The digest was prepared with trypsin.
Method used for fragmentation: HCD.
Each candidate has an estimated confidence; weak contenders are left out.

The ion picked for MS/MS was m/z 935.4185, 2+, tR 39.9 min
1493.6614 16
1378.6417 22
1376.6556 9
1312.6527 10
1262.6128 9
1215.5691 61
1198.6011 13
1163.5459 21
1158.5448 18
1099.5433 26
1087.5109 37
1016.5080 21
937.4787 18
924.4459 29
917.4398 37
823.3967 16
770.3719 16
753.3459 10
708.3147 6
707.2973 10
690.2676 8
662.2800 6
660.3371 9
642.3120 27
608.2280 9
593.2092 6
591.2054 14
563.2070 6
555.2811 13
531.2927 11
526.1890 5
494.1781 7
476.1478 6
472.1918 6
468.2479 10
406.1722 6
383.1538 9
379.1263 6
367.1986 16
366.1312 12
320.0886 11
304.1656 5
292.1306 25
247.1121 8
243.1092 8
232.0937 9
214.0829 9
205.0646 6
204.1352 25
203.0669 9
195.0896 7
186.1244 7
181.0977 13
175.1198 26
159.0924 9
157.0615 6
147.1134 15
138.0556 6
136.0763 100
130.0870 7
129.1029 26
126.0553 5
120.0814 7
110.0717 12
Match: SDYQNVM[Oxidation]VFQSSTYGK (secure)
Elemental formula: C81H120N20O29S | Explained intensity: 54%
Matched peaks:
* 120.0814 = Imm-F
* 129.1029 = y1-H2O
* 130.0870 = y1-NH3
* 136.0763 = Imm-Y
* 147.1134 = y1
* 186.1244 = y2-H2O
* 203.0669 = b2
* 204.1352 = y2
* 243.1092 = int. QN
* 247.1121 = int. VM[Oxidation]
* 292.1306 = int. YQ
* 366.1312 = b3
* 367.1986 = y3
* 406.1722 = int. YQN
* 468.2479 = y4
* 555.2811 = y5
* 591.2054 = b5-NH3
* 608.2280 = b5
* 642.3120 = y6
* 707.2973 = b6
* 753.3459 = y7-NH3
* 770.3719 = y7
* 917.4398 = y8
* 1016.5080 = y9
* 1099.5433 = y10-CH4SO
* 1163.5459 = y10
* 1262.6128 = y11
* 1312.6527 = y12-CH4SO
* 1376.6556 = y12